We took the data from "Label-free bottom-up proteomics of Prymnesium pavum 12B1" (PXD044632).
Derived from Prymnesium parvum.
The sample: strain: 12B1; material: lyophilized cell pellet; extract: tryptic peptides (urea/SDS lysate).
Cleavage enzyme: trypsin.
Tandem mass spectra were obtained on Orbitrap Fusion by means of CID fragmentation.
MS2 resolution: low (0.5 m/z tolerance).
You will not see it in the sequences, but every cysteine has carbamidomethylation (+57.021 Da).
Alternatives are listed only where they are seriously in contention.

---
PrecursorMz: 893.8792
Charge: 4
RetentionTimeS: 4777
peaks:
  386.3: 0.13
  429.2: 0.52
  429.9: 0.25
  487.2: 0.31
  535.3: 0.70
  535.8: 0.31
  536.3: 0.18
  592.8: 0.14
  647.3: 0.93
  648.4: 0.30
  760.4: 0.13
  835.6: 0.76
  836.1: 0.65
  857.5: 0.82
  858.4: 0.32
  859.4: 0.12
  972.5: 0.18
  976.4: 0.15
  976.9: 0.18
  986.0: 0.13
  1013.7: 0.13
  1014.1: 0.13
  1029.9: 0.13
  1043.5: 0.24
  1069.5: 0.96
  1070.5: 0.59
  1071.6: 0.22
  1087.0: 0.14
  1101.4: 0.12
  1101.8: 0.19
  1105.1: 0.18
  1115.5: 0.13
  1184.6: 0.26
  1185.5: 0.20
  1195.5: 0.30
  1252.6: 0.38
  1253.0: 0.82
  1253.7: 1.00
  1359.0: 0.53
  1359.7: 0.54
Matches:
#1 TCCIPGYHCAVKDPVYYSGCDPDPICTNPR	strong, 90%
Mods: only the fixed ones | Elemental formula: C151H226N42O49S5 | Monoisotopic mass: 3571.5087 Da | Precursor mass error: -5.9 ppm | Share of listed intensity explained: 60% | Backbone bonds with an ion: 11 of 29 | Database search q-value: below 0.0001 | From protein: CBM1 domain-containing protein (AB1Y20_011155, A0AB34IM24) | Species: Prymnesium parvum
Assignments:
m/z 1069.5: y9
m/z 647.3: y5
m/z 857.5: y7
m/z 835.6: b21^3
m/z 535.3: b4 or y9^2
m/z 1070.5: y9 iso1
m/z 1359.0: b23^2
m/z 429.2: y7^2
m/z 1252.6: b21^2
m/z 858.4: y7 iso1
m/z 487.2: y4
m/z 648.4: y5 iso1
m/z 1184.6: y10
m/z 1185.5: y10 iso1
m/z 972.5: y8
m/z 976.4: b25^3
m/z 592.8: y10^2
m/z 1013.7: y26^3
m/z 386.3: y3
m/z 760.4: y6
m/z 1115.5: b19^2
m/z 1101.4: b28^3